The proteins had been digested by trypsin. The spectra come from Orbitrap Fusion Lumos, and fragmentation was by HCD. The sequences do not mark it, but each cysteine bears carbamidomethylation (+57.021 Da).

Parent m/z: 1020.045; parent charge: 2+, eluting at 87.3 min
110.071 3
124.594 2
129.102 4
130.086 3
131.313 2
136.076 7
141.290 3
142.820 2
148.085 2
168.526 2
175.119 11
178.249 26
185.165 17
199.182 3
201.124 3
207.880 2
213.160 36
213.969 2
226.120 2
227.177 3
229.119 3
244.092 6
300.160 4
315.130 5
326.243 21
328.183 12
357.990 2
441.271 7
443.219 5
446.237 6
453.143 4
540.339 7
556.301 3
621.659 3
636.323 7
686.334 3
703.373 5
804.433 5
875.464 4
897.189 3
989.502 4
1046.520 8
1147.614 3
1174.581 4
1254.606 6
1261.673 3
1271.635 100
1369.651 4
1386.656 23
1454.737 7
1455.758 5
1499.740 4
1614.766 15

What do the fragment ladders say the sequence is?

The neutral mass of the precursor (m/z 1020.045, 2+) is 2038.075 Da.

y series, read from the C-terminus, starting from water plus a proton (19.018):
y1 175.119: +156.101 = R
y 446.237: +271.118 = perhaps D + R (order unknown)
y 703.373: +257.136 = perhaps A + W, or E + K, or R + T (order unknown)
y 804.433: +101.060 = T
y 875.464: +71.031 = A
y 989.502: +114.038 = N
y 1046.520: +57.018 = G
y 1174.581: +128.061 = Q
y 1271.635: +97.054 = P
y 1386.656: +115.021 = D
y 1499.740: +113.084 = L/I
y 1614.766: +115.026 = D
Spacing between the final y ion and MH+: 424.32 = a stretch that the mass alone does not identify

b ions read from the N-terminal end; the starting point is a proton (1.007):
b2 213.160: +212.153 = perhaps L/I + V (order unknown)
b3 326.243: +113.083 = L/I
b5 540.339: +214.096 = perhaps D + V (order unknown)

b 326.243 plus y 1614.766 differs from the neutral mass plus two protons by 99.08 = V

These singly charged ions give only part of the sequence: [gap 212.153]LVDLDPQGNAT[gap 257.136][gap 271.118]R. Each L may be isoleucine.

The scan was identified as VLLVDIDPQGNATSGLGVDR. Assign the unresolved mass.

Gap 212.153 -> VL (212.152)
Gap 257.136 -> SGL (257.138)
Gap 271.118 -> GVD (271.117)
The peptide's calculated mass is 2038.069 Da.

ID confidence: firm, 99%
Assignments:
y1 175.119
a2 185.165
internal LL-CO 199.182
internal DI-CO 201.124
b2 213.160
internal PQ 226.120
internal LL 227.177
internal DI 229.119
b3 326.243
internal LLVD 441.271
y4 446.237
b5 540.339
y13++ 636.323
y7 703.373
y8 804.433
y9 875.464
y10 989.502
y11 1046.520
b11-NH3 1147.614
y12 1174.581
y13-NH3 1254.606
y13 1271.635
y14-NH3 1369.651
y14 1386.656
y15 1499.740
y16 1614.766